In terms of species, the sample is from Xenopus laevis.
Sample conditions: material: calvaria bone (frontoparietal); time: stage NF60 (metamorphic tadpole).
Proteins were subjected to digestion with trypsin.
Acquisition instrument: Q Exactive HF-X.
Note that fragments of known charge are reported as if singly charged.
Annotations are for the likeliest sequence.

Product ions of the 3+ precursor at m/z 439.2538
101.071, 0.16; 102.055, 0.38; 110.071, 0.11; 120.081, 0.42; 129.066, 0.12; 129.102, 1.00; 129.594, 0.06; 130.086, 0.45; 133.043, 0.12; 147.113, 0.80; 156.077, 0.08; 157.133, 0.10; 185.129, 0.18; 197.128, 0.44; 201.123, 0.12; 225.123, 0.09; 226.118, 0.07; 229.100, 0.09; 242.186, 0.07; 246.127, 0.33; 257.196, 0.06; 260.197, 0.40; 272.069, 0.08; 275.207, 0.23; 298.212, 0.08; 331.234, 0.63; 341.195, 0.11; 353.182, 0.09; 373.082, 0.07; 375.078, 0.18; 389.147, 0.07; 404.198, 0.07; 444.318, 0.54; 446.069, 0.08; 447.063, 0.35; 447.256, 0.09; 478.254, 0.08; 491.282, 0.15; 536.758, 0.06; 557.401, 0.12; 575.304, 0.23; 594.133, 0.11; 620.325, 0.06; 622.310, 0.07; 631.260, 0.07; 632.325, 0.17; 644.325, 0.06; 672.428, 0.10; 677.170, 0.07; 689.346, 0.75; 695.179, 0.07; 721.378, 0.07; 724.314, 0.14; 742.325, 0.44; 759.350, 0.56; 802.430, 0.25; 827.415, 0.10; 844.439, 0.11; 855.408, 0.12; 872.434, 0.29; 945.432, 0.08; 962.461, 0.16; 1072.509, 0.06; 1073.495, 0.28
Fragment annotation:
147.113	y1 +K
260.197	y2 +L
331.234	y3 +A
444.318	y4 +I
557.401	y5 +I
672.428	y6 +D
257.196	b2 +KK
129.102	b2²⁺
644.325	b5 +EEE
759.350	b6 +D
872.434	b7 +I
130.086	y1-NH3
242.186	y2-H2O
742.325	b6-NH3
855.408	b7-NH3
844.439	a7
157.133	int. IA-CO
185.129	int. IA
298.212	int. IIA
102.055	imm. E
Proposed peptides:
1) KKEEEDIIALK 0.99
PTMs: none
Elemental formula: C58H102N14O20
Calculated monoisotopic mass: 1314.7395 Da
Error: +0.1 ppm
Matched intensity: 49%
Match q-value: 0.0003
Observed mass: 1314.740 Da
Residues the ladder does not order: none